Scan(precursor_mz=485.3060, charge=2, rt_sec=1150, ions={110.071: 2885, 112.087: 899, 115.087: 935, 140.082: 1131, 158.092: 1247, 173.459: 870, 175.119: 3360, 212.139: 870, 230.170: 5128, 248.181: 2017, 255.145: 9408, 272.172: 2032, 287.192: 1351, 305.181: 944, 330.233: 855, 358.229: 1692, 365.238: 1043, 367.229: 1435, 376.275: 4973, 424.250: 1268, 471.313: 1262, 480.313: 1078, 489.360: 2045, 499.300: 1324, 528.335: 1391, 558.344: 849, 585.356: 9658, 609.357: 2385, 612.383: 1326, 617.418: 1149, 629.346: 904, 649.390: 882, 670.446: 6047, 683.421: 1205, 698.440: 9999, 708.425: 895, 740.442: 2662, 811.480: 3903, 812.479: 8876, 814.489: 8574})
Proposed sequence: (tmt)-GALGGLPR, probability 99%
Modified residues: a TMT 6/10/11-plex tag on the N-terminus
Calculated monoisotopic mass: 968.5970 Da
Share of listed intensity explained: 53%
Backbone bonds with an ion: 7 of 7
Protein: Solute carrier family 25 member 35 (SLC25A35, Q3KQZ1)
Position in protein: 168-175
Assigned peaks:
112.087 → R-17 immonium
158.092 → y1-17
175.119 → y1
230.170 → cleaved tag
255.145 → y2-17
272.172 → y2
287.192 → b1
330.233 → a2
358.229 → b2
471.313 → b3
499.300 → y5
528.335 → b4
585.356 → b5
612.383 → y6
670.446 → a6
683.421 → y7
698.440 → b6

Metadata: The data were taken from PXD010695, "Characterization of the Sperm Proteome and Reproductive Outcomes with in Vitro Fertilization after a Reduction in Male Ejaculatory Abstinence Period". The specimen is from Homo sapiens. Experimental condition: material: sperm from semen; clinical group: normal. Proteolysis: trypsin. MS/MS on Orbitrap Fusion, fragmentation by HCD.